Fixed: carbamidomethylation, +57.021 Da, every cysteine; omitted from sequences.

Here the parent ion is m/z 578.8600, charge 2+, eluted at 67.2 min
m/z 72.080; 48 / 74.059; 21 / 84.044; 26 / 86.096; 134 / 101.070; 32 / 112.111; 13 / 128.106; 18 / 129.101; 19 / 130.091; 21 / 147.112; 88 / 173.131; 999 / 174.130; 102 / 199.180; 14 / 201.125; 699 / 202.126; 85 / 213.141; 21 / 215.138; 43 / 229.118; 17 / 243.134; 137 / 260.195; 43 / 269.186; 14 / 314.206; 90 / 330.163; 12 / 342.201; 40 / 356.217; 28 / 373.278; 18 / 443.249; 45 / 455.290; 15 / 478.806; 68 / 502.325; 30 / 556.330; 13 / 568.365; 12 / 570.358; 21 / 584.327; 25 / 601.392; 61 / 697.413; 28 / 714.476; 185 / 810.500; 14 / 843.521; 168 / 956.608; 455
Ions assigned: {"y1 +K": 147.112, "y2 +I": 260.195, "y3 +L": 373.278, "y4 +E": 502.325, "y5 +V": 601.392, "y6 +I": 714.476, "y7 +E": 843.521, "y8 +L": 956.608, "y8(2+)": 478.806, "b2 +TV": 201.125, "b3 +L": 314.206, "b4 +E": 443.249, "b5 +I": 556.330, "y1-H2O": 129.101, "a1": 74.059, "a2": 173.131, "prec-NH3(2+)": 570.358, "int LE-CO": 215.138, "int VE": 229.118, "int LE": 243.134, "int VLE": 342.201, "int LEI": 356.217, "int VLEI": 455.290, "imm(V)": 72.080, "imm(E-H2O)": 84.044, "imm(L/I)": 86.096, "b2 iso1": 202.126}
Interpretation: TVLEIVELIK
Est. probability: 0.99
Could also be: none
Modifications: none | Formula: C54H97N11O16 | Precursor mass error: -5.2 ppm | Share of listed intensity explained: 92% | Backbone bonds with an ion: 8 of 9 | Source protein: Large ribosomal subunit protein bL12 (rplL, A0ABR6VEH1) | Position in protein: 16-25 | Observed mass: 1155.705 Da | Order not fixed by the main ion series: T1-V2

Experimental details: The sample originates from Pseudomonas taiwanensis. The study tests whether the three respiratory-chain NADH dehydrogenases of the obligate aerobe Pseudomonas taiwanensis are essential, and how knocking out their genes affects physiology and metabolism. Proteomes of wild type and knockout strains were sampled at early, mid and late exponential growth. Conditions of this sample: strain: VLB120; material: cells. The proteins had been digested by trypsin. The mass spectrometer used for acquisition was 6550 iFunnel Q-TOF LC/MS.